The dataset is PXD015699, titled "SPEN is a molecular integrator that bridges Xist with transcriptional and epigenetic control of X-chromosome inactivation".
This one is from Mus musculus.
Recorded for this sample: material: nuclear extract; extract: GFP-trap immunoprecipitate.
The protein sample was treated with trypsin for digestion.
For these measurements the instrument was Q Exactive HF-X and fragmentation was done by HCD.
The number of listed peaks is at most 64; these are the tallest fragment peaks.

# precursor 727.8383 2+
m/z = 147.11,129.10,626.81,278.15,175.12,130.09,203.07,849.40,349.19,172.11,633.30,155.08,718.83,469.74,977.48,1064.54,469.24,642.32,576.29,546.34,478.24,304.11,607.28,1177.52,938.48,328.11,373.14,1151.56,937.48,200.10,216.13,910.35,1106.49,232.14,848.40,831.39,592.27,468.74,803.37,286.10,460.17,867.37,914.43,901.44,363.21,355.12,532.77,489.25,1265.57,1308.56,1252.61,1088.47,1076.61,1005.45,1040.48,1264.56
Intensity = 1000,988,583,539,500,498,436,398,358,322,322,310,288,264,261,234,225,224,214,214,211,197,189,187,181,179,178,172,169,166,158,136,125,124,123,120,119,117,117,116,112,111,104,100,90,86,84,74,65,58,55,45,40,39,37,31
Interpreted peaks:
* 147.11 = y1+ +K
* 278.15 = y2+ +M
* 349.19 = y3+ +A
* 478.24 = y4+ +E
* 607.28 = y5+ +E
* 849.40 = y7+ +EI
* 489.25 = y8++ +K
* 1064.54 = y9+ +S
* 532.77 = y9++
* 1151.56 = y10+ +S
* 576.29 = y10++
* 1252.61 = y11+ +T
* 626.81 = y11++
* 203.07 = b2+ +SD
* 304.11 = b3+ +T
* 848.40 = b8+
* 1106.49 = b10+ +EE
* 1177.52 = b11+ +A
* 1308.56 = b12+ +M
* 129.10 = y1-H2O+
* 130.09 = y1-NH3+
* 831.39 = y7-H2O+
* 286.10 = b3-H2O+
* 373.14 = b4-H2O+
* 460.17 = b5-H2O+
* 1088.47 = b10-H2O+
* 718.83 = p-H2O++
* 216.13 = int. SK
Leading candidate: SDTSSKEIEEAMK (high, 99%)
Mods: none
Calculated monoisotopic mass: 1453.6606 Da
Error: +1.0 ppm
Share of listed intensity explained: 62%
Bond coverage: 10 of 12
Species: Mus musculus
Precursor neutral mass: 1453.662 Da
Order not fixed by the main ion series: S1-D2, E7-I8